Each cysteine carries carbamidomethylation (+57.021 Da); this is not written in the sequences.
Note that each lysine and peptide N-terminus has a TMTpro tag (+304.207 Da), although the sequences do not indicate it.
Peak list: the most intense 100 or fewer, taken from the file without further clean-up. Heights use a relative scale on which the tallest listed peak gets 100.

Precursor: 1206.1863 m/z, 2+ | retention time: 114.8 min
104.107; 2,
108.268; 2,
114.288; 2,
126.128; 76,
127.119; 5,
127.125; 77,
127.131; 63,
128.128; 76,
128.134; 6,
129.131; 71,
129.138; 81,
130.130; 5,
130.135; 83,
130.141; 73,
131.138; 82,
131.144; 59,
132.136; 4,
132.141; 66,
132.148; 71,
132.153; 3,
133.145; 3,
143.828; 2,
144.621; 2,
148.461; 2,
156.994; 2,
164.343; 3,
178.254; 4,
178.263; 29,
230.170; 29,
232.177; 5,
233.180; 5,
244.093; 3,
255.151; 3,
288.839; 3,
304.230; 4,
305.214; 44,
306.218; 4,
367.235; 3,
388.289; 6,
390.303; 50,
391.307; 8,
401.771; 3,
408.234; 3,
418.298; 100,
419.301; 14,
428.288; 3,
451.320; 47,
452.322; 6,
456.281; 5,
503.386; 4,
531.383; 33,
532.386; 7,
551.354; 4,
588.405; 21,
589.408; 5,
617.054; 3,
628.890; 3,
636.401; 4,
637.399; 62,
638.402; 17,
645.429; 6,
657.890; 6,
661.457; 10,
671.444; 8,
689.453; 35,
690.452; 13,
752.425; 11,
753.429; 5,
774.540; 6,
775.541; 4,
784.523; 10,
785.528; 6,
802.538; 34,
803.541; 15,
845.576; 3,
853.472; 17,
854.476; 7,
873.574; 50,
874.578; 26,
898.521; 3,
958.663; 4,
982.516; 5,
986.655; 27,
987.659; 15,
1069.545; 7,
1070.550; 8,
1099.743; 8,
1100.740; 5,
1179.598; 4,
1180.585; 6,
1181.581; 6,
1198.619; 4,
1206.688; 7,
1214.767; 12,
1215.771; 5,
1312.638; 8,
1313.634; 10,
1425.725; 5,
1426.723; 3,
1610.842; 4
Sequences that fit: {"ILGTLALIDQSETDWK": "99%"}
PTMs: only the fixed ones; Elemental formula: C97[13C]14H181N21[15N]4O33; Calculated mass: 2410.3605 Da; Intensity explained: 91%; Species: Mus musculus; Order taken from the database: none
Interpreted peaks: [(418.30, "b1"), (130.14, "reporter ion"), (131.14, "reporter ion"), (129.14, "reporter ion"), (127.13, "reporter ion"), (128.13, "reporter ion"), (126.13, "reporter ion"), (130.14, "reporter ion"), (129.13, "reporter ion"), (132.15, "reporter ion"), (132.14, "reporter ion"), (127.13, "reporter ion"), (637.40, "y2"), (131.14, "reporter ion"), (873.57, "b6"), (390.30, "a1"), (451.32, "y1"), (305.21, "tag ion"), (689.45, "b4"), (802.54, "b5"), (531.38, "b2"), (986.66, "b7"), (874.58, "b6 13C"), (588.41, "b3"), (853.47, "y4"), (638.40, "y2 13C"), (987.66, "b7 13C"), (803.54, "b5 13C"), (419.30, "b1 13C"), (690.45, "b4 13C"), (1214.77, "b9"), (752.43, "y3"), (661.46, "a4"), (1313.63, "y8 13C"), (784.52, "b5-H2O"), (671.44, "b4-H2O"), (1312.64, "y8"), (391.31, "a1 13C"), (1099.74, "b8"), (1070.55, "y6 13C"), (854.48, "y4 13C"), (532.39, "b2 13C"), (1069.55, "y6"), (128.13, "reporter ion"), (452.32, "y1 13C"), (1181.58, "y7-NH3 13C"), (774.54, "a5"), (785.53, "b5-H2O 13C"), (1180.59, "y7-NH3"), (1100.74, "b8 13C"), (1215.77, "b9 13C"), (1425.73, "y9"), (982.52, "y5"), (589.41, "b3 13C"), (130.13, "reporter ion"), (753.43, "y3 13C"), (127.12, "reporter ion"), (1179.60, "y7-H2O"), (775.54, "a5 13C"), (306.22, "tag ion 13C"), (132.14, "reporter ion"), (958.66, "a7"), (503.39, "a2"), (1426.72, "y9 13C"), (845.58, "a6"), (244.09, "internal-DQ"), (132.15, "reporter ion"), (133.15, "reporter ion")]

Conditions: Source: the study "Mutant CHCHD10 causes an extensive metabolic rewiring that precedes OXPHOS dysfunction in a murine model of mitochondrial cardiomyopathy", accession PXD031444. Sample from Mus musculus. The sample: material: heart. Cleavage enzyme: trypsin. Tandem mass spectra were obtained on Orbitrap Fusion Lumos by means of HCD fragmentation.